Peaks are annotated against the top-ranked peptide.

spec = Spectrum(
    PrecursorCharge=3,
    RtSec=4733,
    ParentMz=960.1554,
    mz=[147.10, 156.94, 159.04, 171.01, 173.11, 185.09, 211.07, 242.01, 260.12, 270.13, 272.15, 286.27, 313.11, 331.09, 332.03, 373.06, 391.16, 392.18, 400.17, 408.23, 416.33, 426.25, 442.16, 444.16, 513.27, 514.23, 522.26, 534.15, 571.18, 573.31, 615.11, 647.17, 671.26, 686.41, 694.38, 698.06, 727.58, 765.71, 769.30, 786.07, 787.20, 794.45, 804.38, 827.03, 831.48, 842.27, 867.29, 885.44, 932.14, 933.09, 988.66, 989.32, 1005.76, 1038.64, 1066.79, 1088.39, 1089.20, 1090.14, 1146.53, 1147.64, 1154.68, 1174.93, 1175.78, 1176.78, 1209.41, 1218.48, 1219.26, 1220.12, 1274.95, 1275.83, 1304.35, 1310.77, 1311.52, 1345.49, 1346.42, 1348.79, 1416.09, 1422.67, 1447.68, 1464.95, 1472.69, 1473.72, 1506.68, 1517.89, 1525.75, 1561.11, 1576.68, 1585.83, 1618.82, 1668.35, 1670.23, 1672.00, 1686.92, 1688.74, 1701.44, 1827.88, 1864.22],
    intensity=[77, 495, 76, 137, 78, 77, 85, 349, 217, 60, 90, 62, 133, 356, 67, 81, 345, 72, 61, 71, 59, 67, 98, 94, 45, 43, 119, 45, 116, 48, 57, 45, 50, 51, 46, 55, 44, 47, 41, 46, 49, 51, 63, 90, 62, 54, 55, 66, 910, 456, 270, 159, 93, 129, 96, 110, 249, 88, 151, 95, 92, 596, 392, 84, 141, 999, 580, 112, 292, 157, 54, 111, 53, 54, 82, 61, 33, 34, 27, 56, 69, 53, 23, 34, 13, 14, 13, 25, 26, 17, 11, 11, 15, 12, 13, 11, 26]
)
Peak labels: 147.10 [y1+] | 391.16 [y3+] | 1209.41 [y11+] | 827.03 [y15++] | 932.14 [y17++] | 988.66 [y18++] | 1088.39 [y20++] | 1146.53 [y21++] | 1174.93 [y22++] | 1218.48 [y23++] | 1274.95 [y24++] | 1345.49 [y26++] | 260.12 [b3+] | 331.09 [b4+] | 444.16 [b5+] | 804.38 [b9+] | 1827.88 [b19+] | 373.06 [y3-H2O+] | 171.01 [b2-H2O+] | 242.01 [b3-H2O+] | 313.11 [b4-H2O+] | 426.25 [b5-H2O+] | 513.27 [b6-H2O+] | 885.44 [b10-H2O+] | 1311.52 [b14-H2O+] | 392.18 [y3+ M+1]
Top hit: STAALSGDTVIPICPRSASCSPIIM(ox)PFK - 98%
Calculated monoisotopic mass: 2877.4439 Da
Mass error: +0.2 ppm
Explained intensity: 49%
Bond coverage: 15 of 27
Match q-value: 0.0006

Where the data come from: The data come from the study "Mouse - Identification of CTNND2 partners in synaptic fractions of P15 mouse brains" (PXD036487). The sample was sourced from Mus musculus. The sample: strain: Swiss; material: brain synaptic membrane fraction; time: postnatal day 15. Proteins were subjected to digestion with trypsin. Measured on Orbitrap Fusion (HCD). Fragments were measured at unit resolution, so match them within 0.5 m/z.